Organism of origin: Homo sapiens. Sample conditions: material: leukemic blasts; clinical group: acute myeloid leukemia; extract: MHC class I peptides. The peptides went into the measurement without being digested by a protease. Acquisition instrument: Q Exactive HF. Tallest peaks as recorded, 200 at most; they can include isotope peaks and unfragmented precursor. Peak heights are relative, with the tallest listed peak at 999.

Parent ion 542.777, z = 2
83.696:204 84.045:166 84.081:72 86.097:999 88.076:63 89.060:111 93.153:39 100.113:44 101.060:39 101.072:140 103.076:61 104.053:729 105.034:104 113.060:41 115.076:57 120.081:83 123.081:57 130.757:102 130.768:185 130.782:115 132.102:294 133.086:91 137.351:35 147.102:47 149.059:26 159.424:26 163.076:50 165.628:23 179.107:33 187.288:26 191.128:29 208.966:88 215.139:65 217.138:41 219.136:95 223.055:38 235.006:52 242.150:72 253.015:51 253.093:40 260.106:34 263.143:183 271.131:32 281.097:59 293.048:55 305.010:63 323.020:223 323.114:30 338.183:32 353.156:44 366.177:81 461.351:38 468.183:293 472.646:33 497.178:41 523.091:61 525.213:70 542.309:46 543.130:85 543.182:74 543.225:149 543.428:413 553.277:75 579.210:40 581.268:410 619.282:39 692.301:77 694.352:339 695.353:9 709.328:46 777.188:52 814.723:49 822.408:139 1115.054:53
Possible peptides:
* SQHDILQMI, high
Molecular formula: C46H77N13O15S | Cleavages seen: 6 of 8 | Observed mass: 1083.539 Da | Order not fixed by the main ion series: S1-H3
Peak annotations: imm. Q-NH3 (84.045); imm. L/I (86.097); imm. Q (101.072); imm. M (104.053); y1 (132.102); internal-LQ (242.150); internal-HD (253.093); internal-QM (260.106); y2 (263.143); b3 (353.156); internal-HDI (366.177); b4 (468.183); a5 (553.277); b5 (581.268); b6 (694.352); b6 iso1 (695.353); b7 (822.408)